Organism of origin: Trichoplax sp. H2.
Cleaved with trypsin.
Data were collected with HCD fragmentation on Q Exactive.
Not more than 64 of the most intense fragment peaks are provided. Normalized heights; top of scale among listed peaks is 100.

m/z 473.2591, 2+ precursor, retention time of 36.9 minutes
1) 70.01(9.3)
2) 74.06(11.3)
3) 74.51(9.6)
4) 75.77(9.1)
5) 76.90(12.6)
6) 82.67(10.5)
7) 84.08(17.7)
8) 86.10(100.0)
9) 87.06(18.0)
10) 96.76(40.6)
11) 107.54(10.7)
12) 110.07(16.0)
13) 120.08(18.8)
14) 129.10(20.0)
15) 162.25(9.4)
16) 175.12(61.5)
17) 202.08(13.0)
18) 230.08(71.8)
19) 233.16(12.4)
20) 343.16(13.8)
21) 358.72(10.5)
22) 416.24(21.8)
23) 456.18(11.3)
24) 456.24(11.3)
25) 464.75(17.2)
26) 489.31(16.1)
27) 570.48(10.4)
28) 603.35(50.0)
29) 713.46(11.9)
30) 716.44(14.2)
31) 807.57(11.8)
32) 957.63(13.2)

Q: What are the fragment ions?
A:
y1: 175.12
y4: 489.31
y5: 603.35
y6: 716.44
y6^2: 358.72
y7^2: 416.24
b2: 230.08
b3: 343.16
a1: 87.06
a2: 202.08
prec-17^2: 464.75
imm K-17: 84.08
imm L/I: 86.10

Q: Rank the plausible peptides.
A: NDLNSVKR
Posterior probability: 99%

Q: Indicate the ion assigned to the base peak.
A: At m/z 86.10 the ion is imm L/I, which denotes the immonium ion of leucine or isoleucine.

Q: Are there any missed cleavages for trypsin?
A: Cleavage did not occur after K7; the total is 1.

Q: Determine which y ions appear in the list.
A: y1, y4, y5, y6 and y7.